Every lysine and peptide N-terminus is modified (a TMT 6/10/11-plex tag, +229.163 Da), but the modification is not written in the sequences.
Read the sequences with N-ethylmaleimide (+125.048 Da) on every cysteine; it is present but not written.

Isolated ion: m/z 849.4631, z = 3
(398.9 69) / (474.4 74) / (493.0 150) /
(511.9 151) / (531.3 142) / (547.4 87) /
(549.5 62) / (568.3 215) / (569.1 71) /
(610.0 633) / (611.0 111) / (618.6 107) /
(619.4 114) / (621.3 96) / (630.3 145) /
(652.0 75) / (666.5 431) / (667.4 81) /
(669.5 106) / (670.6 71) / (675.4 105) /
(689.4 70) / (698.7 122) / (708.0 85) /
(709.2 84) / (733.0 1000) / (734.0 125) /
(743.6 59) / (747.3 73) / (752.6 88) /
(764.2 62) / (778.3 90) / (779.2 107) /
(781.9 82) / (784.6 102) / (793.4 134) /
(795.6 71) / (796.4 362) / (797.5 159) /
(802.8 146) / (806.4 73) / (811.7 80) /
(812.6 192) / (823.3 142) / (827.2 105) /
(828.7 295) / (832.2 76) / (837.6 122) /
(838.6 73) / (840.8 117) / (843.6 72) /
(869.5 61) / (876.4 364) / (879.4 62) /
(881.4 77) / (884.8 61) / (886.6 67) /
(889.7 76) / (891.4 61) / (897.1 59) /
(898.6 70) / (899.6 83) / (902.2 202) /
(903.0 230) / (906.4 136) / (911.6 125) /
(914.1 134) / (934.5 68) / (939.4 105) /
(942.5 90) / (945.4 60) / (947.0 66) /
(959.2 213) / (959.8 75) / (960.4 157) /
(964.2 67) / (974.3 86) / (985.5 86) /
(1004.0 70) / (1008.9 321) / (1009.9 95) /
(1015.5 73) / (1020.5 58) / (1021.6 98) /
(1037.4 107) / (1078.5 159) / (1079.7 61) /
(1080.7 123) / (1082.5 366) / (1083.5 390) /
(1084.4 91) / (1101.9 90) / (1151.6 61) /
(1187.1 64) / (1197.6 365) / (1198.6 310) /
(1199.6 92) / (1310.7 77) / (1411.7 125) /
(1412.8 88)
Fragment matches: y5 531.3, y6 +V 630.3, y9 +LEI 985.5, y10 +P 1082.5, y11 +D 1197.6, y12 +L 1310.7, y13 +T 1411.7, y16++ +PEI 876.4, y17++ +A 911.6, y18++ +A 947.0, y19++ +H 1015.5, b6 796.4, b8++ +PE 511.9, b9++ +I 568.3, b11++ +TL 675.4, b12++ +D 733.0, b16++ 959.2, b17++ +V 1008.9, b18++ +G 1037.4, b6-H2O 778.3, b11-H2O++ 666.5, b6 M+1 797.5, y11 M+1 1198.6, y13 M+1 1412.8
Leading candidate: TADHAAPEITLDPLEIVGGEIR
Confidence: 0.99
Runners-up: none
Elemental formula: C109[13C]4H185N28[15N]O37
Theoretical neutral mass: 2545.3591 Da
Intensity explained: 40%
From protein: HECT domain E3 ubiquitin protein ligase 4 (Hectd4, E9Q2E4)
Position in protein: 4001-4022
Taxon: Mus musculus
Residues the ladder does not order: T1-D3, P7-E8, L14-I16, G19-R22

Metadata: Sample: Mus musculus. Digestion of the proteins employed trypsin. Fragmentation by CID; spectra measured on LTQ Orbitrap Velos. Expect fragment mass errors of up to 0.5 m/z.